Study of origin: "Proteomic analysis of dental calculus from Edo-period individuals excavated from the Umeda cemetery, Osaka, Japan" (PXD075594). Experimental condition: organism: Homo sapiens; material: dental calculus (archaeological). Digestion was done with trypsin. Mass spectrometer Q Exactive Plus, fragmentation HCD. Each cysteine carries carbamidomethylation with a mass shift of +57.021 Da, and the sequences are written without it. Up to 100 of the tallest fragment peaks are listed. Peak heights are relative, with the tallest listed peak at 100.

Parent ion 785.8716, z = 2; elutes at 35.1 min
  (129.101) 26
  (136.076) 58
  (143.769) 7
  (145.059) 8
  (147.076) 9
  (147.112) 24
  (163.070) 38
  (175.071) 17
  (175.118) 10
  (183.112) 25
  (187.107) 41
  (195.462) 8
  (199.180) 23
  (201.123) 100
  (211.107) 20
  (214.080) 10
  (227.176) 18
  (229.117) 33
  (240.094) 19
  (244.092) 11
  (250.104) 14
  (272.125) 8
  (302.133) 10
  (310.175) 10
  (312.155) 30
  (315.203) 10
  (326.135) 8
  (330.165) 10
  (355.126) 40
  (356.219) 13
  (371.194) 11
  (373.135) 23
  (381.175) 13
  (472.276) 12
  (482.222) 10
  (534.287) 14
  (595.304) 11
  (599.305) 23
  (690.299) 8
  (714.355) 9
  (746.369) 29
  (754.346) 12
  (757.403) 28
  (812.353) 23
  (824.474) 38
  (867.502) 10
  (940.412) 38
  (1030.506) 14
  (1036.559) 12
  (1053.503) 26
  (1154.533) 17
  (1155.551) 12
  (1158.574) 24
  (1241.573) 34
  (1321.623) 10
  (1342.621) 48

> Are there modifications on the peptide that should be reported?
No modification to report.

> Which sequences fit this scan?
EVTSTIQRDQYSSG, 99%

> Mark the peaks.
immonium Y 136.076
y2-H2O 145.059
int. SS-CO 147.076
y2 163.070
int. SS 175.071
a2 201.123
b2-H2O 211.107
b2 229.117
int. DQ 244.092
y3 250.104
b3-H2O 312.155
b3 330.165
y7 812.353
y8 940.412
b9 1030.506
y9 1053.503
y10 1154.533
b10 1158.574
y11 1241.573
b11 1321.623
y12 1342.621

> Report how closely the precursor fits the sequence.
Theoretical m/z = 785.8708, thus error = +1.0 ppm.

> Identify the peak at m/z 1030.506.
m/z 1030.506 is identified as b9, representing the first 9 residues (EVTSTIQRD), charge 1+.

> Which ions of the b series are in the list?
b2, b3, b9, b10 and b11.

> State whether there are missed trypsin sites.
Missed cleavage count: 1; located after R8.